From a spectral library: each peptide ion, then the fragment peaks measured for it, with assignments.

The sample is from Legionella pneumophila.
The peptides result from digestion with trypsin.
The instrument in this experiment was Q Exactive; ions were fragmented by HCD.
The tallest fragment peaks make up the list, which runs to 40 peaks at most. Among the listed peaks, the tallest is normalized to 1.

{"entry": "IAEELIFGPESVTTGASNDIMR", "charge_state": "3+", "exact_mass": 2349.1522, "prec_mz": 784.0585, "MZ": [120.081,157.134,175.119,185.129,201.087,227.103,243.134,259.092,284.124,296.124,302.362,306.159,314.135,314.171,330.129,353.145,356.218,372.176,419.243,431.192,443.214,452.214,500.214,528.303,534.271,556.298,599.283,648.313,669.382,703.366,735.346,806.383,816.451,863.404,873.472,964.452,1029.479,1065.500,1164.568,1251.599], "I": [0.087,0.122,0.171,0.238,0.109,0.220,0.081,0.087,0.172,0.129,0.116,0.118,0.076,0.133,0.168,0.092,0.077,0.123,0.203,0.085,0.454,0.077,0.091,0.147,0.076,0.531,0.076,0.154,0.260,0.155,0.490,0.321,0.126,1.000,0.096,0.590,0.160,0.751,0.080,0.089], "label": ["imm F","a2","y1","b2","internal AE","internal PE","internal EL","internal EE","internal GPE","internal PES-H2O","","y2","internal PES","b3","internal AEE","","internal ELI","internal EEL","y3","internal FGPE","b4","","","a5","y4","b5","","y5","b6","","y6","y7","b7","y8","b8","y9","","y10","y11","y12"]}
Assignment confidence: very strong

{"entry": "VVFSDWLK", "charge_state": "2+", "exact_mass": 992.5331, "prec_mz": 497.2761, "MZ": [101.060,109.065,110.072,111.044,113.060,115.076,120.081,123.081,125.060,129.102,130.065,136.076,139.075,147.113,151.075,153.091,159.092,169.086,171.149,175.119,199.144,214.567,249.160,260.197,302.114,329.193,350.135,389.145,446.276,488.319,502.230,508.219,536.214,561.303,621.304,648.335,649.300,716.431,795.404,894.472], "I": [0.037,0.055,0.042,0.042,0.044,0.052,0.347,0.100,0.041,0.071,0.043,0.117,0.067,0.065,0.044,0.041,0.135,0.084,1.000,0.040,0.269,0.040,0.081,0.099,0.043,0.052,0.101,0.079,0.098,0.043,0.046,0.133,0.087,0.063,0.061,0.147,0.061,0.068,0.737,0.097], "label": ["","","","","","","imm F","","","y1-H2O","","","","y1","","","imm W","","a2","","b2","","","y2","internal DW","","internal FSD","internal SDW","y3","","internal SDWL","","internal FSDW","y4","","y5","","","y6","y7"]}
Assignment confidence: very strong

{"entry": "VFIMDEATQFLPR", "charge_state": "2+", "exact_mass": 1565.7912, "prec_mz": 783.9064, "MZ": [101.060,109.065,110.072,111.081,113.060,115.076,115.087,120.081,123.081,129.102,136.076,139.076,147.113,159.092,166.086,169.086,169.134,175.119,198.124,201.123,219.149,226.119,247.144,272.172,302.357,302.368,339.203,360.228,385.256,505.242,532.324,660.384,761.431,832.460,961.510,979.526,1076.537,1092.609,1207.578,1320.661], "I": [0.110,0.138,0.164,0.140,0.211,0.187,0.112,0.846,0.272,0.178,0.282,0.121,0.125,0.206,0.190,0.157,0.149,0.128,0.131,0.111,0.714,0.623,1.000,0.513,0.184,0.250,0.322,0.225,0.186,0.112,0.143,0.110,0.234,0.600,0.262,0.341,0.552,0.218,0.652,0.302], "label": ["","","","","","","","imm F","","","","","","","","","","y1","","","a2","","b2","y2","","","","b3","y3","","y4","y5","y6","","y8","","y9","","y10","y11"]}
Assignment confidence: very strong